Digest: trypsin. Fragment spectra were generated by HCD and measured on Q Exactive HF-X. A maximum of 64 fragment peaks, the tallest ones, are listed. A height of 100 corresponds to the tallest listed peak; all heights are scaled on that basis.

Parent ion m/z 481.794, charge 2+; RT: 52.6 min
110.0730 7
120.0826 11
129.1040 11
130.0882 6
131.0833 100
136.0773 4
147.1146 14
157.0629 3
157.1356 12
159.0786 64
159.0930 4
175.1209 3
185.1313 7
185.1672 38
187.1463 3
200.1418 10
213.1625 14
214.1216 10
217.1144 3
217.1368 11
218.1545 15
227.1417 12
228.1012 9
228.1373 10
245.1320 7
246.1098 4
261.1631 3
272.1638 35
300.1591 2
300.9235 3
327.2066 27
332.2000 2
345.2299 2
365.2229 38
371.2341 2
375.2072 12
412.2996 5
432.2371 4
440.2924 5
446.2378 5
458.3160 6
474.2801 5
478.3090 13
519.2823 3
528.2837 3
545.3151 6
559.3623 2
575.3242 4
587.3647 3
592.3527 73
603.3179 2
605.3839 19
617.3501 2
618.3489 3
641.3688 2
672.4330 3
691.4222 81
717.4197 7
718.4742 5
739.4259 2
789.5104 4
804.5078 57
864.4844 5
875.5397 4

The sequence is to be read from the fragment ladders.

The uncharged mass of the precursor at m/z 481.794 (2+) is 961.573 Da.

In the y series, reading runs from the C-terminus and begins at water plus a proton (19.018):
y1 147.1146: +128.0968 = K
y2 218.1545: +71.0399 = A
y3 365.2229: +147.0684 = F
y4 478.3090: +113.0861 = L/I
y5 592.3527: +114.0437 = N
y6 691.4222: +99.0695 = V
y7 804.5078: +113.0856 = L/I
y8 875.5397: +71.0319 = A
End of the y ladder to MH+: 87.04 = S

b ions, from the N-terminus, starting at a proton (1.007):
b2 159.0786: +158.0713 = tentatively A + S, or G + T, order unknown
b3 272.1638: +113.0852 = L/I
b4 371.2341: +99.0703 = V

Peptide matched to the spectrum: SALVNIFAK, computed mass 961.560 Da. The steps do not tell L from I, so the letters chosen there are not shown by the ladders.

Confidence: secure, 99%
Assignments: 120.0826 -> imm(F); 129.1040 -> y(1)-H2O+; 130.0882 -> y(1)-NH3+; 131.0833 -> a(2)+; 147.1146 -> y(1)+; 157.1356 -> internal AL-CO; 159.0786 -> b(2)+; 185.1313 -> internal AL; 185.1672 -> internal LV-CO; 200.1418 -> y(2)-H2O+; 213.1625 -> internal LV; 214.1216 -> internal VN; 218.1545 -> y(2)+; 228.1373 -> internal NI; 261.1631 -> internal IF; 272.1638 -> b(3)+; 327.2066 -> internal LVN; 332.2000 -> internal IFA; 365.2229 -> y(3)+; 371.2341 -> b(4)+; 375.2072 -> internal NIF; 440.2924 -> internal LVNI; 474.2801 -> internal VNIF; 478.3090 -> y(4)+; 575.3242 -> y(5)-NH3+; 592.3527 -> y(5)+; 691.4222 -> y(6)+; 804.5078 -> y(7)+; 875.5397 -> y(8)+